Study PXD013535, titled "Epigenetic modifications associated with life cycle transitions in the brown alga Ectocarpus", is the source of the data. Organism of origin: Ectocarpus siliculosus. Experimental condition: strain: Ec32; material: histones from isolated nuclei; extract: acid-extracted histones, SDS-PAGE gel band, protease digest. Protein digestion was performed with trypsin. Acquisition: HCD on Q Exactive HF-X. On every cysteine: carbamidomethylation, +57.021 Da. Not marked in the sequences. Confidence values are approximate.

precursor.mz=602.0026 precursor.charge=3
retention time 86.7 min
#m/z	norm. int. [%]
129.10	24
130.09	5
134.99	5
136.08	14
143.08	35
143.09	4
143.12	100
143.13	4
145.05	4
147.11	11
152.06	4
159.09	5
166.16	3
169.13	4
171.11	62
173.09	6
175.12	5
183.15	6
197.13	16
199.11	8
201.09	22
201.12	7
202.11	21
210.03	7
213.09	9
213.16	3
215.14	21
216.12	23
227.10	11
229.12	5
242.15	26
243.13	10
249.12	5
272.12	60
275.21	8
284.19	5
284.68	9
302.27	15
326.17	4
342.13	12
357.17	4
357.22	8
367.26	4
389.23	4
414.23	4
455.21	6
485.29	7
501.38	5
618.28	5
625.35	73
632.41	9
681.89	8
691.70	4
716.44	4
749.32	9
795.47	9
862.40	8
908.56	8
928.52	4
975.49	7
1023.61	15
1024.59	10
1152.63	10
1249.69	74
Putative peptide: GLAAEIPEDLYMLIKK (prob. 0.99)
Monoisotopic mass: 1802.9852 Da
Bond coverage: 11 of 15
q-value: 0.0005
Measured neutral mass: 1802.986 Da
Annotation: 129.10 (y1-H2O), 130.09 (y1-NH3), 136.08 (imm Y), 143.08 (int(AA)), 143.12 (a2), 147.11 (y1), 171.11 (b2), 173.09 (int(AE-CO)), 199.11 (int(PE-CO)), 201.09 (int(AE)), 201.12 (int(DL-CO)), 215.14 (int(EI-CO)), 227.10 (int(PE)), 229.12 (int(DL)), 242.15 (b3), 243.13 (int(EI)), 272.12 (int(AAE)), 275.21 (y2), 342.13 (int(PED)), 455.21 (int(IPED)), 501.38 (y4), 618.28 (int(PEDLY)), 625.35 (y10 2+), 632.41 (y5), 681.89 (y11 2+), 749.32 (int(PEDLYM)), 795.47 (y6), 908.56 (y7), 1152.63 (y9), 1249.69 (y10)